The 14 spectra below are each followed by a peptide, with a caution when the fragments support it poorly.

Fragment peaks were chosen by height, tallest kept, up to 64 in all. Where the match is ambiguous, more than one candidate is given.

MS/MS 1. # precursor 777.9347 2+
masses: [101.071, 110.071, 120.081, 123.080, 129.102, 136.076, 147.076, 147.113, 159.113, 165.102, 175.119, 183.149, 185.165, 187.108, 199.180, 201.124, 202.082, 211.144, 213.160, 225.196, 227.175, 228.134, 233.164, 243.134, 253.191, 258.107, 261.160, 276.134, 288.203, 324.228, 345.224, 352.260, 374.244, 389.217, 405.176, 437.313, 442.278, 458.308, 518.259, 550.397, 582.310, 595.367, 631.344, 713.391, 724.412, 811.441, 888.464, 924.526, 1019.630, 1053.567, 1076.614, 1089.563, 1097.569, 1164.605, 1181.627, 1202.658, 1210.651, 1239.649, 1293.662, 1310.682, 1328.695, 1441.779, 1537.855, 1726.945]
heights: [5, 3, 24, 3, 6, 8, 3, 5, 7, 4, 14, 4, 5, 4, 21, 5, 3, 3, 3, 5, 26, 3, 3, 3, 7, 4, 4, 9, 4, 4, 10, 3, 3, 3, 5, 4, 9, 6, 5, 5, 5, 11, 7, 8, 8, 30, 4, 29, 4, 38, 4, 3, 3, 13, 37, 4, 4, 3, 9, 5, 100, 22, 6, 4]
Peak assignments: 175.119: y1+ | 288.203: y2+ | 345.224: y3+ | 458.308: y4+ | 595.367: y5+ | 724.412: y6+ | 811.441: y7+ | 924.526: y8+ | 1053.567: y9+ | 1181.627: y10+ | 1328.695: y11+ | 1441.779: y12+ | 227.175: b2+ | 374.244: b3+ | 631.344: b5+ | 1097.569: b9+ | 1210.651: b10+ | 1164.605: y10-NH3+ | 582.310: y10-H2O++ | 1310.682: y11-H2O+ | 199.180: a2+ | 201.124: LS internal | 233.164: LF-CO internal | 243.134: EL internal | 258.107: QE internal | 261.160: LF internal | 276.134: FQ internal | 389.217: LFQ internal | 405.176: FQE internal | 518.259: LFQE internal | 101.071: imm Q | 110.071: imm H | 120.081: imm F
Candidate peptides:
1. ILFQELSEHLGIR [99%]
Mass error: -1.1 ppm | Cleavages seen: 12 of 12 | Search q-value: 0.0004

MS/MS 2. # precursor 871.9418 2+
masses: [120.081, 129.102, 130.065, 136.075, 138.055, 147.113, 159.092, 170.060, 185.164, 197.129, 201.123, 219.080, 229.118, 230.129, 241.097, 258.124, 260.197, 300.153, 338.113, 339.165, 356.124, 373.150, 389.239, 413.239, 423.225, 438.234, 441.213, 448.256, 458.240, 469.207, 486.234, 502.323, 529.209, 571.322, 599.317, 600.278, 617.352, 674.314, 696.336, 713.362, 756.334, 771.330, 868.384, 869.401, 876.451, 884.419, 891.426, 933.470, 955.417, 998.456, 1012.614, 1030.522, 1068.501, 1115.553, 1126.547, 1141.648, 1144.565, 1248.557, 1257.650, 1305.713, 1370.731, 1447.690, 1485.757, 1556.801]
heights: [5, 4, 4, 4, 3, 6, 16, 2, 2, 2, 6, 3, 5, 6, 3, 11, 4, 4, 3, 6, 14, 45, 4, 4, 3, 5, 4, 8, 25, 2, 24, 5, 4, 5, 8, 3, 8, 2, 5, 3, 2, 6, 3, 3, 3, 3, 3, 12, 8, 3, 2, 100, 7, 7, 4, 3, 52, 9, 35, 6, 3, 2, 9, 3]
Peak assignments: 147.113: y1+ | 260.197: y2+ | 389.239: y3+ | 502.323: y4+ | 617.352: y5+ | 876.451: y7+ | 933.470: y8+ | 1030.522: y9+ | 1144.565: y10+ | 1257.650: y11+ | 1370.731: y12+ | 1485.757: y13+ | 1556.801: y14+ | 258.124: b2+ | 373.150: b3+ | 486.234: b4+ | 599.317: b5+ | 713.362: b6+ | 129.102: y1-H2O+ | 696.336: b6-NH3+ | 230.129: a2+ | 458.240: a4+ | 571.322: a5+ | 201.123: DI-CO internal | 229.118: DI internal | 300.153: ADI internal | 413.239: ADII internal | 529.209: PGC[Carbamidomethyl]VD internal | 159.092: imm W
Candidate peptides:
1. WADIINPGC[Carbamidomethyl]VDIELK [99%]
Mass error: -1.1 ppm | Cleavages seen: 13 of 14 | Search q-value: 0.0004

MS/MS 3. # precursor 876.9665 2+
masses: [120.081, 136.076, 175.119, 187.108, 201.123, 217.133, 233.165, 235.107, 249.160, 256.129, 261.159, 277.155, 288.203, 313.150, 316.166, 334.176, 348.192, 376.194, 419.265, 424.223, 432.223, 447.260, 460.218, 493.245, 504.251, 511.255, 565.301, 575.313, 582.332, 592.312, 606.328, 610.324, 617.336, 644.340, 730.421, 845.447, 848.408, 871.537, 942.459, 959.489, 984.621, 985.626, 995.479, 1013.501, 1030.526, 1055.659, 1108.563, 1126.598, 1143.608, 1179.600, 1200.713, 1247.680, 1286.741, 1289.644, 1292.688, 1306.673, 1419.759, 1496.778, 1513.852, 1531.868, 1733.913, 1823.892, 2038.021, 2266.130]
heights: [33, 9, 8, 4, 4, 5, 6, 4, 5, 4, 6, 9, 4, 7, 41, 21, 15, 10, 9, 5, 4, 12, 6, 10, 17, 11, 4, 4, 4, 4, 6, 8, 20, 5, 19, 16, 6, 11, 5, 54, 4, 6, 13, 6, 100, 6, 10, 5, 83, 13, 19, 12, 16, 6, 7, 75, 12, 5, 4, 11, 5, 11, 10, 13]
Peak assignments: 175.119: y1+ | 376.194: y3+ | 504.251: y4+ | 617.336: y5+ | 730.421: y6+ | 845.447: y7+ | 959.489: y8+ | 1030.526: y9+ | 1143.608: y10+ | 1306.673: y11+ | 1419.759: y12+ | 187.108: b2+ | 334.176: b3+ | 447.260: b4+ | 610.324: b5+ | 942.459: y8-NH3+ | 1013.501: y9-NH3+ | 1289.644: y11-NH3+ | 316.166: b3-H2O+ | 592.312: b5-H2O+ | 419.265: a4+ | 582.332: a5+ | 233.165: FL-CO internal | 235.107: SF internal | 249.160: LY-CO internal | 261.159: FL internal | 277.155: LY internal | 348.192: SFL internal | 424.223: FLY internal | 511.255: SFLY internal | 120.081: imm F | 136.076: imm Y
Candidate peptides:
1. VSFLYLANDILQNSR [99%]
Mass error: -1.2 ppm | Cleavages seen: 12 of 14 | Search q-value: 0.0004

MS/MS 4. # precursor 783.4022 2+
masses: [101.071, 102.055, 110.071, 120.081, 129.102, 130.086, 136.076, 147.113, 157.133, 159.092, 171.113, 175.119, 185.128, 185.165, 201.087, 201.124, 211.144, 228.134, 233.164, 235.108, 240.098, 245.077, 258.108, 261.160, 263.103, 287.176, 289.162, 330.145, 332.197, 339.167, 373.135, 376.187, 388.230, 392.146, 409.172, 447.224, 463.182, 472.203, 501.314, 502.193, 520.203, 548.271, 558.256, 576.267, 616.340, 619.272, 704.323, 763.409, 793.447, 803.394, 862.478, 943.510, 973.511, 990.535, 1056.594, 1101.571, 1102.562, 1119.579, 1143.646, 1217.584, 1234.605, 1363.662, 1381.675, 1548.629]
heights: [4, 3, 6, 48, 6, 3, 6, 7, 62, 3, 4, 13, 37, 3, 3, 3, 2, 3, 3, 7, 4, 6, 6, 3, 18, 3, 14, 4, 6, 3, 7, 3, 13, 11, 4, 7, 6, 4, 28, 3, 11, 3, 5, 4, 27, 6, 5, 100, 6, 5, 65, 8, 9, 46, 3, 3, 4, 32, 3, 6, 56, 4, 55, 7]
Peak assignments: 175.119: y1+ | 289.162: y2+ | 388.230: y3+ | 501.314: y4+ | 616.340: y5+ | 763.409: y6+ | 862.478: y7+ | 990.535: y8+ | 1119.579: y9+ | 1234.605: y10+ | 1381.675: y11+ | 185.128: b2+ | 332.197: b3+ | 447.224: b4+ | 576.267: b5+ | 704.323: b6+ | 803.394: b7+ | 973.511: y8-NH3+ | 1101.571: y9-H2O+ | 1102.562: y9-NH3+ | 1217.584: y10-NH3+ | 1363.662: y11-H2O+ | 558.256: b5-H2O+ | 157.133: a2+ | 548.271: a5+ | 228.134: QV internal | 233.164: IF-CO internal | 235.108: FD-CO internal | 240.098: EQ-H2O internal | 245.077: DE internal | 258.108: EQ internal | 261.160: IF internal | 263.103: FD internal | 373.135: DEQ internal | 376.187: IFD internal | 392.146: FDE internal | 472.203: DEQV internal | 520.203: FDEQ internal | 101.071: imm Q | 102.055: imm E | 120.081: imm F
Candidate peptides:
1. AIFDEQVFDLVNR [99%]
Mass error: +0.8 ppm | Cleavages seen: 11 of 12 | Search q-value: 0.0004

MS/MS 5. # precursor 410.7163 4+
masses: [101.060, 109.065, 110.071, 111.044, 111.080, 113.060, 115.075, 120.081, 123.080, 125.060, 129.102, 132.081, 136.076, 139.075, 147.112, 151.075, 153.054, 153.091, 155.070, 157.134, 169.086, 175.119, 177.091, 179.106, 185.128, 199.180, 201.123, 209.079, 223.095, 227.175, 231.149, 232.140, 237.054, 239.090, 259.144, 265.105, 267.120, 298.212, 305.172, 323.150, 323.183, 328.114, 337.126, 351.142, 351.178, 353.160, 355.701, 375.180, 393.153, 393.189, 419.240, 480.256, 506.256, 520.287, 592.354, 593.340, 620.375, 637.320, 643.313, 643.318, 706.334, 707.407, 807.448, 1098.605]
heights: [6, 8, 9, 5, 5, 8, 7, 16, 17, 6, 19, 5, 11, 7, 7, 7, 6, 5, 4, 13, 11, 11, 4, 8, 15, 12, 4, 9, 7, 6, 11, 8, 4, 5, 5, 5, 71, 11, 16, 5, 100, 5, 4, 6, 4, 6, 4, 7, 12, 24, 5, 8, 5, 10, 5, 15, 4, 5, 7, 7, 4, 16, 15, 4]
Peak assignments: 175.119: y1+ | 232.140: y2+ | 355.701: y6++ | 807.448: y7+ | 1098.605: y9+ | 110.071: imm H | 136.076: imm Y
Candidate peptides:
1. TPDDIYKPHLLDGR [90%]
Mass error: -0.3 ppm | Cleavages seen: 5 of 13 | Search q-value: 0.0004

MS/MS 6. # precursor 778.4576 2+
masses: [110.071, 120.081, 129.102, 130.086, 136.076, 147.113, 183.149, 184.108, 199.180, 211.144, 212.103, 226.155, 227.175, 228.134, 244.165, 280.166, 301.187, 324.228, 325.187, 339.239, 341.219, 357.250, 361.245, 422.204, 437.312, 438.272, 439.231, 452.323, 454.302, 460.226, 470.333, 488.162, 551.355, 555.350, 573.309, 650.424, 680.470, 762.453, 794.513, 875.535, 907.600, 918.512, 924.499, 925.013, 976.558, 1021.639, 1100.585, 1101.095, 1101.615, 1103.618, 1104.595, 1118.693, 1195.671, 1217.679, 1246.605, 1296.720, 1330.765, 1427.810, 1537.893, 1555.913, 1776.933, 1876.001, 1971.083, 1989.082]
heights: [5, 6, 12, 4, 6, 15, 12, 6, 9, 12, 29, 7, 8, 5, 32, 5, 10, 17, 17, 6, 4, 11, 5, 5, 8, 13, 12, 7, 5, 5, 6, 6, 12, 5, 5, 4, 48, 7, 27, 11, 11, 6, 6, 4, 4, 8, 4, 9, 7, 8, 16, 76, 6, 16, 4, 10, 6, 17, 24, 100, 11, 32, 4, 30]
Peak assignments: 147.113: y1+ | 361.245: y3+ | 918.512: y8+ | 1104.595: y9+ | 1217.679: y10+ | 1330.765: y11+ | 1427.810: y12+ | 226.155: b2+ | 339.239: b3+ | 452.323: b4+ | 1195.671: b10+ | 1296.720: b11+ | 129.102: y1-H2O+ | 130.086: y1-NH3+ | 1555.913: prec+
Candidate peptides:
1. KPILWTDLLDTIK [90%]
Mass error: -1.0 ppm | Cleavages seen: 8 of 12 | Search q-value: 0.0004

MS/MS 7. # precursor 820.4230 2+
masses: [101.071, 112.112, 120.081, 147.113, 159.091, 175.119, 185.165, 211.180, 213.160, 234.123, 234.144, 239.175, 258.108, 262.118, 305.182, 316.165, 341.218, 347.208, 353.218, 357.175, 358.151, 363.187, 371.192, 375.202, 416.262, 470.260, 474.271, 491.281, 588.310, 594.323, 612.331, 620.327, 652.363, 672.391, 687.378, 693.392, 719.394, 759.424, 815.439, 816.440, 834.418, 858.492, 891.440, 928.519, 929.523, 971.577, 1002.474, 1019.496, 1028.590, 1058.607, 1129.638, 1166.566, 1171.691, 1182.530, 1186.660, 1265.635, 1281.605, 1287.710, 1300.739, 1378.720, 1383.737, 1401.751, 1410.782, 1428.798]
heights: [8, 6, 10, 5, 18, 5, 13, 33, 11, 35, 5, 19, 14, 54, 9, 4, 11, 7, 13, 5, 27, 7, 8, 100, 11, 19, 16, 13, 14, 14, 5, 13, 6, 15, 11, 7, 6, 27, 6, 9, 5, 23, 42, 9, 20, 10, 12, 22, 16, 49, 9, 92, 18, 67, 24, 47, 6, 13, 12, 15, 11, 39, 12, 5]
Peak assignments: 147.113: y1+ | 234.144: y2+ | 305.182: y3+ | 491.281: y5+ | 620.327: y6+ | 719.394: y7+ | 834.418: y8+ | 891.440: y9+ | 1019.496: y10+ | 1166.566: y11+ | 1265.635: y12+ | 1378.720: y13+ | 262.118: b2+ | 375.202: b3+ | 474.271: b4+ | 1002.474: y10-NH3+ | 234.123: a2+ | 347.208: a3+ | 185.165: LV-CO internal | 213.160: LV internal | 101.071: imm Q | 120.081: imm F
Candidate peptides:
1. NFLVFQGDVESVASK [99%]
Mass error: +3.7 ppm | Cleavages seen: 12 of 14 | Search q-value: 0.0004

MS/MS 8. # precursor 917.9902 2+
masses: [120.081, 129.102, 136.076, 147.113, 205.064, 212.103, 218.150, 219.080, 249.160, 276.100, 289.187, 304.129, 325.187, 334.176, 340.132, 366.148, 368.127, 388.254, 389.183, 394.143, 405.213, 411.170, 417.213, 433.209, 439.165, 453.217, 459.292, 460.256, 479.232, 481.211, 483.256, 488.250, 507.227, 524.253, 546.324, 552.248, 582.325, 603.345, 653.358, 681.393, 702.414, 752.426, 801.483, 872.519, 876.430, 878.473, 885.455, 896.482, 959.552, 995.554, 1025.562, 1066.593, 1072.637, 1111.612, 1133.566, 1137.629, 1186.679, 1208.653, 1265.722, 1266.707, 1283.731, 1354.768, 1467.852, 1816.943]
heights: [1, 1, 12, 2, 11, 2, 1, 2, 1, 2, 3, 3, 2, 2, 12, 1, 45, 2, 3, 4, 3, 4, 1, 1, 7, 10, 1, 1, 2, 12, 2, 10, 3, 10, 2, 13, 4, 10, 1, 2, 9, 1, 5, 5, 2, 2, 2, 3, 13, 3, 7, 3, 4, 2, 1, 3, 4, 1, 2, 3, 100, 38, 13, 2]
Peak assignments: 147.113: y1+ | 218.150: y2+ | 289.187: y3+ | 388.254: y4+ | 459.292: y5+ | 546.324: y6+ | 603.345: y7+ | 702.414: y8+ | 801.483: y9+ | 872.519: y10+ | 959.552: y11+ | 1072.637: y12+ | 1186.679: y13+ | 1283.731: y14+ | 1354.768: y15+ | 1467.852: y16+ | 205.064: b2+ | 368.127: b3+ | 481.211: b4+ | 552.248: b5+ | 876.430: b8+ | 1133.566: b11+ | 129.102: y1-H2O+ | 1265.722: y14-H2O+ | 1266.707: y14-NH3+ | 304.129: b3-CH4SO+ | 417.213: b4-CH4SO+ | 488.250: b5-CH4SO+ | 340.132: a3+ | 453.217: a4+ | 524.253: a5+ | 212.103: PN internal | 325.187: PNL internal | 334.176: GYI internal | 405.213: GYIA internal | 483.256: PNLSA internal | 582.325: PNLSAV internal | 136.076: imm Y
Candidate peptides:
1. M[Oxidation]GYIAPNLSAVVGSAVAAK [99%]
Mass error: -0.0 ppm | Cleavages seen: 17 of 18 | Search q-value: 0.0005

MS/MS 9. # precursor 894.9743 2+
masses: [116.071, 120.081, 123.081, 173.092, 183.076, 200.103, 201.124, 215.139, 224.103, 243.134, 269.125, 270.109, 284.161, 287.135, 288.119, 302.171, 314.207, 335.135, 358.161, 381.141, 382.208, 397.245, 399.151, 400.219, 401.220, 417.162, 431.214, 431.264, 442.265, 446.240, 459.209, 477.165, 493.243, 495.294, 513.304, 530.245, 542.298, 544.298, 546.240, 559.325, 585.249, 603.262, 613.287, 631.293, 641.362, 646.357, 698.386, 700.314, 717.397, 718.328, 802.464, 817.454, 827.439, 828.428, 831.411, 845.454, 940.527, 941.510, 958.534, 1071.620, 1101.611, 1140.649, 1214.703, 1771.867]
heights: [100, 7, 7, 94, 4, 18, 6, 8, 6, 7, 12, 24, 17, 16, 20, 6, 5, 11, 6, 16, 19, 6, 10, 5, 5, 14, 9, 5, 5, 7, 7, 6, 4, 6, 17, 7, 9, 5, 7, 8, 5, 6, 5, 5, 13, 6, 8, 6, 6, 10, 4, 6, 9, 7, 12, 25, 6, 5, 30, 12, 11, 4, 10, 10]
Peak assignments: 116.071: y1+ | 173.092: y2+ | 288.119: y3+ | 417.162: y4+ | 530.245: y5+ | 631.293: y6+ | 718.328: y7+ | 831.411: y8+ | 200.103: b2+ | 287.135: b3+ | 400.219: b4+ | 513.304: b5+ | 641.362: b6+ | 698.386: b7+ | 845.454: b8+ | 958.534: b9+ | 1071.620: b10+ | 399.151: y4-H2O+ | 613.287: y6-H2O+ | 700.314: y7-H2O+ | 183.076: b2-NH3+ | 269.125: b3-H2O+ | 270.109: b3-NH3+ | 382.208: b4-H2O+ | 495.294: b5-H2O+ | 827.439: b8-H2O+ | 828.428: b8-NH3+ | 940.527: b9-H2O+ | 941.510: b9-NH3+ | 1140.649: b11-H2O+ | 817.454: a8+ | 201.124: SL internal | 215.139: TL internal | 243.134: LE internal | 284.161: LST-H2O internal | 302.171: LST internal | 314.207: SLL internal | 358.161: LED internal | 431.214: STLE internal | 431.264: GFIL internal | 442.265: QSLL internal | 446.240: LQGF internal | 459.209: TLED internal | 120.081: imm F
Candidate peptides:
1. AQSLLQGFILSTLEDGP [99%]
Mass error: +2.0 ppm | Cleavages seen: 15 of 16 | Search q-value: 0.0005

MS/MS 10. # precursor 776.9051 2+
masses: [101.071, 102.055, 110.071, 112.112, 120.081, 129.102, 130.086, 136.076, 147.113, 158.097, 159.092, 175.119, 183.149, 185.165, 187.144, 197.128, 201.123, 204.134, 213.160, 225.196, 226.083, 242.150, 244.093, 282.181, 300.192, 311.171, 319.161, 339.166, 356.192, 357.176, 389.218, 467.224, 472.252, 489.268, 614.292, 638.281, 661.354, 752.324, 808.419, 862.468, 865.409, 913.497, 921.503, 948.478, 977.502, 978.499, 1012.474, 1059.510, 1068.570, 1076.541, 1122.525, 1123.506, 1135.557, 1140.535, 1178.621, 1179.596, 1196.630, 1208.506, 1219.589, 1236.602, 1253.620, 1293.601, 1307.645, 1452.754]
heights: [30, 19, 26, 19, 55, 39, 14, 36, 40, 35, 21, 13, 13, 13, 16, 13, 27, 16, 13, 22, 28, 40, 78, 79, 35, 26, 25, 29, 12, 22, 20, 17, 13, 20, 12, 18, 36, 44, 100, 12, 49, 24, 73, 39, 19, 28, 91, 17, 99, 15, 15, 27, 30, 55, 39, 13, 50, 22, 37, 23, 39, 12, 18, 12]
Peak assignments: 147.113: y1+ | 204.134: y2+ | 319.161: y3+ | 489.268: y5+ | 661.354: y7+ | 808.419: y8+ | 921.503: y9+ | 1068.570: y10+ | 1196.630: y11+ | 244.093: b2+ | 357.176: b3+ | 129.102: y1-H2O+ | 130.086: y1-NH3+ | 1178.621: y11-H2O+ | 1179.596: y11-NH3+ | 226.083: b2-H2O+ | 339.166: b3-H2O+ | 467.224: b4-H2O+ | 614.292: b5-H2O+ | 102.055: a1+ | 242.150: IQ internal | 356.192: NIQ internal | 389.218: IQF internal | 101.071: imm Q | 120.081: imm F
Candidate peptides:
1. ENIQFIFATAVDGK [99%]
Mass error: +1.5 ppm | Cleavages seen: 10 of 13 | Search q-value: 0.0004

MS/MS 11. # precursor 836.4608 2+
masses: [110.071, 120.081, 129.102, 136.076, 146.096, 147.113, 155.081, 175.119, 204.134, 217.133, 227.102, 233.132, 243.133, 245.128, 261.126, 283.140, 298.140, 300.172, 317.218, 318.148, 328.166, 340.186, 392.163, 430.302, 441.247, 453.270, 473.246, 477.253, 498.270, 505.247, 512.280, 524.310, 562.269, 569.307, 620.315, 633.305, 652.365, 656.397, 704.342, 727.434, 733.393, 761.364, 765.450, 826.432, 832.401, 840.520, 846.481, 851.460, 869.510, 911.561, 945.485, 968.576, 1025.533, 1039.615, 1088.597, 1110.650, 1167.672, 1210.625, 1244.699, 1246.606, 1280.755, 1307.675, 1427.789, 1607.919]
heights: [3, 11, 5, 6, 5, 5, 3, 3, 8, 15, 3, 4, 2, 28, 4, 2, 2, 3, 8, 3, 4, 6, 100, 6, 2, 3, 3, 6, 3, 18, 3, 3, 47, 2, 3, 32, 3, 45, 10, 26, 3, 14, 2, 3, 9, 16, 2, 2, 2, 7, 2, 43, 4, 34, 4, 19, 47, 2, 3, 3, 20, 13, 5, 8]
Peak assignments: 175.119: y1+ | 473.246: y4+ | 620.315: y5+ | 733.393: y6+ | 846.481: y7+ | 1244.699: y11+ | 826.432: b8+ | 120.081: imm F
Candidate peptides:
1. ANLEGVELLIFPSNR [90%]
Mass error: +4.7 ppm | Cleavages seen: 6 of 14 | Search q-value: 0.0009

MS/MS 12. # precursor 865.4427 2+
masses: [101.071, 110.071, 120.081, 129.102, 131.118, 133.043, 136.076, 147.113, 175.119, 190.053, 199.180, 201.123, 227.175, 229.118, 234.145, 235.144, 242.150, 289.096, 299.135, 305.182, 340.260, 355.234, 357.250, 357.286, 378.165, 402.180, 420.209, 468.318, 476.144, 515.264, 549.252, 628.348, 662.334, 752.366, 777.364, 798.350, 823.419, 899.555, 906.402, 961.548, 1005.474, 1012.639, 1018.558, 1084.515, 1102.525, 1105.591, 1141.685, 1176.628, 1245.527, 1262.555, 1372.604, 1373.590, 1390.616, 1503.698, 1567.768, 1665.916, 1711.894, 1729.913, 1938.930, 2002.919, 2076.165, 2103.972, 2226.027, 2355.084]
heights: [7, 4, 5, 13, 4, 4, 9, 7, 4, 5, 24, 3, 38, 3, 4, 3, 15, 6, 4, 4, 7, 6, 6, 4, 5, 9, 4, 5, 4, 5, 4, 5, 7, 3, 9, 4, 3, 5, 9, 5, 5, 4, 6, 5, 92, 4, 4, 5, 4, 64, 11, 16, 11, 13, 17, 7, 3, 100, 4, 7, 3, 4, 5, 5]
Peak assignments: 147.113: y1+ | 234.145: y2+ | 305.182: y3+ | 420.209: y4+ | 549.252: y5+ | 662.334: y6+ | 777.364: y7+ | 906.402: y8+ | 1005.474: y9+ | 1102.525: y10+ | 1262.555: y11+ | 1390.616: y12+ | 1503.698: y13+ | 227.175: b2+ | 340.260: b3+ | 468.318: b4+ | 628.348: b5+ | 129.102: y1-H2O+ | 1084.515: y10-H2O+ | 1245.527: y11-NH3+ | 1372.604: y12-H2O+ | 1373.590: y12-NH3+ | 199.180: a2+ | 201.123: VE-CO internal | 229.118: VE internal | 242.150: LQ internal | 289.096: QC[Carbamidomethyl] internal | 355.234: LLQ internal | 402.180: LQC[Carbamidomethyl] internal | 515.264: LLQC[Carbamidomethyl] internal | 101.071: imm Q | 133.043: imm C(cam)
Candidate peptides:
1. ILLQC[Carbamidomethyl]PVEDLEDASK [90%]
Mass error: +6.0 ppm | Cleavages seen: 13 of 14 | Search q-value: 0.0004

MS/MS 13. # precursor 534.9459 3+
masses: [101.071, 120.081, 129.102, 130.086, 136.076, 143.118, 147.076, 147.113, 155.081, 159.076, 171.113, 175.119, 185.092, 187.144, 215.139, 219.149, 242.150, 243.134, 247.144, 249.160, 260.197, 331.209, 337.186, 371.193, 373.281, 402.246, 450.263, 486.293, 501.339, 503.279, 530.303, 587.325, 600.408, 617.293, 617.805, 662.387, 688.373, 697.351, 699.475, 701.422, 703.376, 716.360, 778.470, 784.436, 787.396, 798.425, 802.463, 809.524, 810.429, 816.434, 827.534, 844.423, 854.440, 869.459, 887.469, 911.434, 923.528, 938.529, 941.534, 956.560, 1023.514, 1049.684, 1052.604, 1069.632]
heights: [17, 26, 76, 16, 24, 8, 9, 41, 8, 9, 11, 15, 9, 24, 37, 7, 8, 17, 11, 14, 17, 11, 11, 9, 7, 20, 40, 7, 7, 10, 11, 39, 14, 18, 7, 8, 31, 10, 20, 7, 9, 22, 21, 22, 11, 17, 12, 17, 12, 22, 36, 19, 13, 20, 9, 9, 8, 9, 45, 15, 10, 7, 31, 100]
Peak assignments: 175.119: y1+ | 331.209: y3+ | 402.246: y4+ | 530.303: y5+ | 587.325: y6+ | 688.373: y7+ | 816.434: y9+ | 887.469: y10+ | 617.293: b6+ | 716.360: b7+ | 787.396: b8+ | 844.423: b9+ | 798.425: y9-H2O+ | 869.459: y10-H2O+ | 185.092: a2+ | 101.071: imm Q | 120.081: imm F
Candidate peptides:
1. DPGTVFVAGATGQAGVR [99%]
Mass error: -0.2 ppm | Cleavages seen: 10 of 16 | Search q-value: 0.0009

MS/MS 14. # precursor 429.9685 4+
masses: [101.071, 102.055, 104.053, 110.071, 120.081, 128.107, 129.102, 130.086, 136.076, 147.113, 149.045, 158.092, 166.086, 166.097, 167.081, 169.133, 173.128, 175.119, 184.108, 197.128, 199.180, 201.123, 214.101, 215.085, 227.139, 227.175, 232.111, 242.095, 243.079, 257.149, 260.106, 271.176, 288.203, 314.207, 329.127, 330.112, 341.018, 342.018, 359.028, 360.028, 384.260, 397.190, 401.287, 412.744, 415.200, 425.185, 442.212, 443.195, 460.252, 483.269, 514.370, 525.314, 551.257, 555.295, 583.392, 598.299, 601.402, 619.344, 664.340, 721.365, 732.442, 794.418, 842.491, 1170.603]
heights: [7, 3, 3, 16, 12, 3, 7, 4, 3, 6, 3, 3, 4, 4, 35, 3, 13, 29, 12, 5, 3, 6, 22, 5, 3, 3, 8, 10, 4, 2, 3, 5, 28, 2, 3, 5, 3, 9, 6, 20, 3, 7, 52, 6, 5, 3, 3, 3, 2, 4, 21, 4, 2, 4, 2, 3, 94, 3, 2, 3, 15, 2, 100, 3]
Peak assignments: 147.113: y1+ | 525.314: y5+ | 1170.603: y10+ | 129.102: y1-H2O+ | 130.086: y1-NH3+ | 201.123: y2-NH3+ | 271.176: y3-H2O+ | 104.053: imm M | 110.071: imm H | 120.081: imm F
Candidate peptides:
1. VM[Oxidation]SNVHDFFVHVAAK [60%]

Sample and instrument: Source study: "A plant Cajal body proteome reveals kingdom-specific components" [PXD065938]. Organism of origin: Nicotiana benthamiana. The study isolates plant Cajal bodies from Nicotiana benthamiana leaves by fluorescence-activated nuclei and particle sorting of coilin-GFP-labelled particles and profiles them by label-free proteomics against nuclear input and negative-control samples. TurboID proximity labelling with Cajal body proteins as baits, against free TurboID, complements the isolated proteome. The deposited runs are search-engine peak list partitions, each pooling spectra from all samples of one experiment. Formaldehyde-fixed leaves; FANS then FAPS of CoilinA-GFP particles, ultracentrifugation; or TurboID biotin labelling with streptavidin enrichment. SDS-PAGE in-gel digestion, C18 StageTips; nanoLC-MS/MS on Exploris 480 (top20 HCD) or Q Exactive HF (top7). Digested with trypsin. The peak lists were processed by MaxQuant, which moves fragments of known charge to their 1+ m/z.